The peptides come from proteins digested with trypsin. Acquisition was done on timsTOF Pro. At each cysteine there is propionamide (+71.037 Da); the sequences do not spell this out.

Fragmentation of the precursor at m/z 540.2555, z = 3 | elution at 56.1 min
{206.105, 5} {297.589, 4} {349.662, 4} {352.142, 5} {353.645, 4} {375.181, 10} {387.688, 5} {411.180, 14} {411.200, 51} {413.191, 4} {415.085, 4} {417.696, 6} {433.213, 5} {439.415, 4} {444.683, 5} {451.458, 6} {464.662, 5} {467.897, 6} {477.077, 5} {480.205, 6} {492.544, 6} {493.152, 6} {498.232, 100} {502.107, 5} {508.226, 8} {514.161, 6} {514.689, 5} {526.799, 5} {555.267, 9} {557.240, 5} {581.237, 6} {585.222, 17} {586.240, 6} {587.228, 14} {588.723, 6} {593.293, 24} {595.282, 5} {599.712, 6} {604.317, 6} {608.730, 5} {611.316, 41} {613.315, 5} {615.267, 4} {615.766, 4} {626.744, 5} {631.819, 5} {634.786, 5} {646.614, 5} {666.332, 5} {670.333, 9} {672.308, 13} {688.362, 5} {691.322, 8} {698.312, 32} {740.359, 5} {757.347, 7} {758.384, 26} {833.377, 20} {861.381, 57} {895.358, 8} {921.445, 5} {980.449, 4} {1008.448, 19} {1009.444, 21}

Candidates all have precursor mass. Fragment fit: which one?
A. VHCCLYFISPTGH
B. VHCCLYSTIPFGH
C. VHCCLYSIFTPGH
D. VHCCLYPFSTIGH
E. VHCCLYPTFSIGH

A: VHCCLYFISPTGH.

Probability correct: 0.99
Peak annotations: [(206.105, "y4²⁺"), (349.662, "b5²⁺"), (411.180, "b3"), (411.200, "y4"), (498.232, "y5"), (585.222, "b4"), (593.293, "y6-H2O"), (611.316, "y6"), (698.312, "b5"), (740.359, "y7-H2O"), (758.384, "y7"), (833.377, "a6"), (861.381, "b6"), (921.445, "y8"), (980.449, "a7"), (1008.448, "b7"), (1009.444, "b7 iso1")]